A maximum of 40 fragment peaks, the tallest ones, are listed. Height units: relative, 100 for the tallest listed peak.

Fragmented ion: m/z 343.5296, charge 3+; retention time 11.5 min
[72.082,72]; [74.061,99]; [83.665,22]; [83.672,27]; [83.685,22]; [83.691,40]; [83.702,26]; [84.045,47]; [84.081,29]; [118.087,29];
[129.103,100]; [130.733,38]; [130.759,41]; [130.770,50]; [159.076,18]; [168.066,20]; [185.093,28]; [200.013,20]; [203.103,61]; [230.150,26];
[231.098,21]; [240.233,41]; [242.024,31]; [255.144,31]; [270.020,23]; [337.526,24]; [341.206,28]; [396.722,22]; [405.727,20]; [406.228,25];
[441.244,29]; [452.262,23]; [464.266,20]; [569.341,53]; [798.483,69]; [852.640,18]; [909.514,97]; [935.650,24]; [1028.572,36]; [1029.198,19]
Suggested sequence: TETKKVSHV
Certainty: high, 99%
Modifications: none
Formula: C44H77N13O15
Theoretical neutral mass: 1027.5662 Da
Error: +0.7 ppm
Bonds covered: 6 of 8
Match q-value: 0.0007
Species: Homo sapiens
Stretches of unproven order: T3-K4, V6-S7
Peak assignments: y1 = 118.087; y2 = 255.144; y4 = 441.244; y5 = 569.341; y7 = 798.483; y8 2+ = 464.266; b2 = 231.098; y8-H2O = 909.514; a1 = 74.061; a2 = 203.103; parent-H2O 3+ = 337.526; parent = 1028.572; int(TK) = 230.150; int(KVSH) = 452.262; imm V = 72.082; imm E-H2O = 84.045; imm K-NH3 = 84.081

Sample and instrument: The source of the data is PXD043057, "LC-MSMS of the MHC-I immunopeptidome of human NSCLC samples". The sample originates from Homo sapiens. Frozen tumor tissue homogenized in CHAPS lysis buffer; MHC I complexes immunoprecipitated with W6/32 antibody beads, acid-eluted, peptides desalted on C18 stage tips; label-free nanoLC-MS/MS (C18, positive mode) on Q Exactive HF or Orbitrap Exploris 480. Sample details: material: lung tumor tissue; clinical group: non-small cell lung carcinoma; extract: MHC class I immunoprecipitation (W6/32), eluted peptides. No protease was used to prepare these peptides.